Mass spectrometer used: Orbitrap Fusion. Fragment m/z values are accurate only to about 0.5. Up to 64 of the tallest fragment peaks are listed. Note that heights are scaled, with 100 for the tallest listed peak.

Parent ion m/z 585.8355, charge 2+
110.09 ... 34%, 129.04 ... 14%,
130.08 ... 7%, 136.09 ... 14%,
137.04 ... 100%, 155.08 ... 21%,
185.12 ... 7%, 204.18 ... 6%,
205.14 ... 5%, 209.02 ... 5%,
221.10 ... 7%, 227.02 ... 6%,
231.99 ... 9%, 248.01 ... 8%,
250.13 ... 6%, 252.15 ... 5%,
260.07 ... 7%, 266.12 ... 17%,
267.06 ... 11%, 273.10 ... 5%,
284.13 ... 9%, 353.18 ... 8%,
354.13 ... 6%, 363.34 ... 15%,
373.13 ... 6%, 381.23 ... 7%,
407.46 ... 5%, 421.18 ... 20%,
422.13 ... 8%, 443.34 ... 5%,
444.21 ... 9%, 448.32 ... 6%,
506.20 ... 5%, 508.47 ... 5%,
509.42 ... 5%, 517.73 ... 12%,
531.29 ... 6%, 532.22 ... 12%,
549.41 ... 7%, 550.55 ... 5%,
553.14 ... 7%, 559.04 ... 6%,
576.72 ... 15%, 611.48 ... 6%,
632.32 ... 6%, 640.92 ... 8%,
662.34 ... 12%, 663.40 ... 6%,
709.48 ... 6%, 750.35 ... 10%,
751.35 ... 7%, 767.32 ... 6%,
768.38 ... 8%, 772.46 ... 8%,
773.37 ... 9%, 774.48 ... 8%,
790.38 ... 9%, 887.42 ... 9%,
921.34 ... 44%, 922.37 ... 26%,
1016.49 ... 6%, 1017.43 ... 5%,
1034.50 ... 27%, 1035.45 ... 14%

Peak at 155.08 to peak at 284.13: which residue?
With a residue mass of 129.04, glutamate (E) matches the gap of 129.05.

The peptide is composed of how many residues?
It has 9 residues.

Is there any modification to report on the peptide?
Yes, as follows: a heavy SILAC label on K1 and a heavy SILAC label on K9.

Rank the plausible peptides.
* K[Label:13C(6)15N(2)]LMQLQHEK[Label:13C(6)15N(2)], confident, 99%

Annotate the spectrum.
immonium H (110.09); y1-H2O (137.04); y1 (155.08); b2 (250.13); y2-H2O or y4-H2O++ (266.12); y2 (284.13); a3 (353.18); b3 (381.23); y3 (421.18); b7++ (444.21); y8++ (517.73); y4-H2O (531.29); y4-NH3 (532.22); precursor-H2O++ (576.72); y5 (662.34); y5 iso1 (663.40); b6 (750.35); y6-H2O (772.46); y6-NH3 (773.37); y6 (790.38); b7 (887.42); y7 (921.34); y7 iso1 (922.37); y8 (1034.50); y8 iso1 (1035.45)

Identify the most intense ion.
You are looking at y1-H2O at m/z 137.04, which corresponds to the last residue (K), charge 1+ after loss of water.

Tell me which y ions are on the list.
y1, y2, y3, y5, y6, y7 and y8.

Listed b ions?
b2, b3, b6 and b7.